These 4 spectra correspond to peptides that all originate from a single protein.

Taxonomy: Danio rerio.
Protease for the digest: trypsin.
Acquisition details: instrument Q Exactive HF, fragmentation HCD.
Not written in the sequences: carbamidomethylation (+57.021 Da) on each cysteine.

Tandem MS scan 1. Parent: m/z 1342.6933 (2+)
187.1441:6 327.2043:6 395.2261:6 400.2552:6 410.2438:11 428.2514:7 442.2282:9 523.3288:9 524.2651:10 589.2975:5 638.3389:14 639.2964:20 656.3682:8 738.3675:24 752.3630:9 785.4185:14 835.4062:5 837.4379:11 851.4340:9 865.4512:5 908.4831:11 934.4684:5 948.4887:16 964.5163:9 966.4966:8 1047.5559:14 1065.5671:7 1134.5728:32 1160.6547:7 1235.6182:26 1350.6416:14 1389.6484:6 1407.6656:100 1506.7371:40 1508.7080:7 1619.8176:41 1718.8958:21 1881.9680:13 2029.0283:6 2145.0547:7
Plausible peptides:
* TIGGVLDFYVLVGDTPEAVVDEFTK (confidence 0.99)
Ions assigned:
187.1441 6 a2
327.2043 6 int. IGGV
395.2261 6 y3
400.2552 6 a5
410.2438 11 b5-H2O
428.2514 7 b5
442.2282 9 ?
523.3288 9 b6-H2O
524.2651 10 y4
589.2975 5 ?
638.3389 14 ?
639.2964 20 y5
656.3682 8 b7
738.3675 24 y6
752.3630 9 ?
785.4185 14 b8-H2O
835.4062 5 ?
837.4379 11 y7
851.4340 9 y16-NH3++
865.4512 5 ?
908.4831 11 y8
934.4684 5 ?
948.4887 16 b9-H2O
964.5163 9 ?
966.4966 8 b9
1047.5559 14 b10-H2O
1065.5671 7 b10
1134.5728 32 y10
1160.6547 7 b11-H2O
1235.6182 26 y11
1350.6416 14 y12
1389.6484 6 y13-H2O
1407.6656 100 y13
1506.7371 40 y14
1508.7080 7 ?
1619.8176 41 y15
1718.8958 21 y16
1881.9680 13 y17
2029.0283 6 y18
2145.0547 7 ?

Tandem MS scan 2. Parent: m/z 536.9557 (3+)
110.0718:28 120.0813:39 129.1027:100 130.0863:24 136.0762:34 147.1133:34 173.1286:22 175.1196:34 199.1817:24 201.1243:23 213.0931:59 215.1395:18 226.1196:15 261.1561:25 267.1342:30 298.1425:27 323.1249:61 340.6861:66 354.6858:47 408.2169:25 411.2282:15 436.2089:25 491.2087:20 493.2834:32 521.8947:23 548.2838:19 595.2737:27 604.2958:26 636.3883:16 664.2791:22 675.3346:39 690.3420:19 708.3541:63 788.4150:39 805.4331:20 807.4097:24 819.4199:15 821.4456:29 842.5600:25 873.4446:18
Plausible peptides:
* RHPM(ox)GLIIALDDNK (confidence 0.99)
Ions assigned:
110.0718 28 imm H
120.0813 39 ?
129.1027 100 y1-H2O
130.0863 24 y1-NH3
136.0762 34 ?
147.1133 34 y1
173.1286 22 ?
175.1196 34 ?
199.1817 24 ?
201.1243 23 ?
213.0931 59 ?
215.1395 18 ?
226.1196 15 ?
261.1561 25 y2
267.1342 30 ?
298.1425 27 b5++
323.1249 61 ?
340.6861 66 ?
354.6858 47 b6++
408.2169 25 ?
411.2282 15 b7++
436.2089 25 ?
491.2087 20 y4
493.2834 32 ?
521.8947 23 ?
548.2838 19 ?
595.2737 27 b5
604.2958 26 y5
636.3883 16 ?
664.2791 22 ?
675.3346 39 y6
690.3420 19 b6-H2O
708.3541 63 b6
788.4150 39 y7
805.4331 20 ?
807.4097 24 ?
819.4199 15 ?
821.4456 29 b7
842.5600 25 ?
873.4446 18 ?

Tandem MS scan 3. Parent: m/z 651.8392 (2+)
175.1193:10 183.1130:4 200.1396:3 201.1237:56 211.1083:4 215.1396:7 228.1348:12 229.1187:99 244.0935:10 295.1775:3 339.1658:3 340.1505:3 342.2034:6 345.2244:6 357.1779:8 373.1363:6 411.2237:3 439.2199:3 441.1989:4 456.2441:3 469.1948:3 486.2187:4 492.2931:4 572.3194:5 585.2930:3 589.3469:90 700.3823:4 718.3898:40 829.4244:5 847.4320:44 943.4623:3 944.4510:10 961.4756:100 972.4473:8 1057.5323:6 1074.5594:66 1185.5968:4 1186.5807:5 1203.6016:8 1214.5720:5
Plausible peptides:
* VEINEEPFGIR (confidence 0.99)
Ions assigned:
175.1193 10 y1
183.1130 4 ?
200.1396 3 int. IN-CO
201.1237 56 a2
211.1083 4 b2-H2O
215.1396 7 ?
228.1348 12 int. IN
229.1187 99 b2
244.0935 10 int. NE
295.1775 3 y5++
339.1658 3 int. EIN-H2O
340.1505 3 ?
342.2034 6 b3
345.2244 6 y3
357.1779 8 int. EIN
373.1363 6 int. NEE
411.2237 3 ?
439.2199 3 b4-NH3
441.1989 4 ?
456.2441 3 b4
469.1948 3 ?
486.2187 4 int. EINE
492.2931 4 y4
572.3194 5 y5-NH3
585.2930 3 b5
589.3469 90 y5
700.3823 4 y6-H2O
718.3898 40 y6
829.4244 5 y7-H2O
847.4320 44 y7
943.4623 3 y8-H2O
944.4510 10 y8-NH3
961.4756 100 y8
972.4473 8 ?
1057.5323 6 y9-NH3
1074.5594 66 y9
1185.5968 4 y10-H2O
1186.5807 5 y10-NH3
1203.6016 8 y10
1214.5720 5 ?

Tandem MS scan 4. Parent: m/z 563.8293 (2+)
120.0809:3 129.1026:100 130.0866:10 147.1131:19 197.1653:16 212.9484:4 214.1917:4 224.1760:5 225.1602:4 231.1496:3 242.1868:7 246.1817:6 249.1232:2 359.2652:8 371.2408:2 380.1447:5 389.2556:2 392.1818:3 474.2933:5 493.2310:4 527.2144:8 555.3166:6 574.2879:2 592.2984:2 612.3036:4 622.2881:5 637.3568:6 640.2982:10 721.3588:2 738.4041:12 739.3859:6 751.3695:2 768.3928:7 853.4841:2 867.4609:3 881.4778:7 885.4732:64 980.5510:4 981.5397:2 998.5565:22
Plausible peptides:
* KIFTYDLVK (confidence 0.99)
Ions assigned:
120.0809 3 imm F
129.1026 100 y1-H2O
130.0866 10 y1-NH3
147.1131 19 y1
197.1653 16 ?
212.9484 4 ?
214.1917 4 a2
224.1760 5 b2-H2O
225.1602 4 b2-NH3
231.1496 3 ?
242.1868 7 b2
246.1817 6 y2
249.1232 2 int. FT
359.2652 8 y3
371.2408 2 b3-H2O
380.1447 5 int. TYD
389.2556 2 b3
392.1818 3 int. YDL
474.2933 5 y4
493.2310 4 int. TYDL
527.2144 8 int. FTYD
555.3166 6 parent-NH3++
574.2879 2 ?
592.2984 2 ?
612.3036 4 ?
622.2881 5 ?
637.3568 6 y5
640.2982 10 ?
721.3588 2 ?
738.4041 12 y6
739.3859 6 ?
751.3695 2 b6-NH3
768.3928 7 b6
853.4841 2 a7
867.4609 3 y7-H2O
881.4778 7 b7
885.4732 64 y7
980.5510 4 b8
981.5397 2 y8-NH3
998.5565 22 y8

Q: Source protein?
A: Sucrase-isomaltase, intestinal (si, A0AC58HWA7).